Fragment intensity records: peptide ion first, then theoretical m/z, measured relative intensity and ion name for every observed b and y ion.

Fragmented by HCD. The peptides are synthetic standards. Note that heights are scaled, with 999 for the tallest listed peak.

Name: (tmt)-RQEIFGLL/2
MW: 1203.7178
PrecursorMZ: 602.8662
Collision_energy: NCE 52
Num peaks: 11
132.102 382 y1
245.186 118 y2
378.732 206 b4^2+
386.271 999 b1
452.266 88 b5^2+
480.777 59 b6^2+
514.330 235 b2
643.372 881 b3
756.457 176 b4
903.525 88 b5
960.546 59 b6

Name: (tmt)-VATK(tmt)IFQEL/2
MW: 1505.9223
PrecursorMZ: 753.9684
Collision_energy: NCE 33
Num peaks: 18
132.102 20 y1
329.239 350 b1
389.203 30 y3
400.276 150 b2
429.794 220 b4^2+
486.336 370 b5^2+
501.323 60 b3
536.271 20 y4
559.871 480 b6^2+
623.900 729 b7^2+
688.421 999 b8^2+
858.581 50 b4
971.665 50 b5
1006.613 30 y6
1107.661 70 y7
1118.734 30 b6
1178.698 180 y8
1246.792 10 b7

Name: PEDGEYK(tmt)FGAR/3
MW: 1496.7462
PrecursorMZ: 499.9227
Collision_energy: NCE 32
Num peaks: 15
175.119 100 y1
227.103 140 b2
303.178 20 y3
342.130 70 b3
399.151 10 b4
404.256 40 y5^2+
450.246 30 y4
485.787 150 y6^2+
524.761 20 b7^2+
528.194 10 b5
550.309 40 y7^2+
578.819 500 y8^2+
636.333 999 y9^2+
662.325 10 b10^2+
700.854 979 y10^2+

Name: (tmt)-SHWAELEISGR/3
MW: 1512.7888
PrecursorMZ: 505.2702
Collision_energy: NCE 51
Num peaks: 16
175.119 300 y1
227.634 110 b2^2+
232.140 70 y2
317.202 899 b1
319.172 140 y3
320.674 110 b3^2+
356.192 60 b4^2+
432.257 170 y4
454.261 999 b2
561.299 80 y5
640.340 40 b3
674.383 60 y6
711.378 20 b4
803.426 20 y7
840.420 10 b5
874.463 10 y8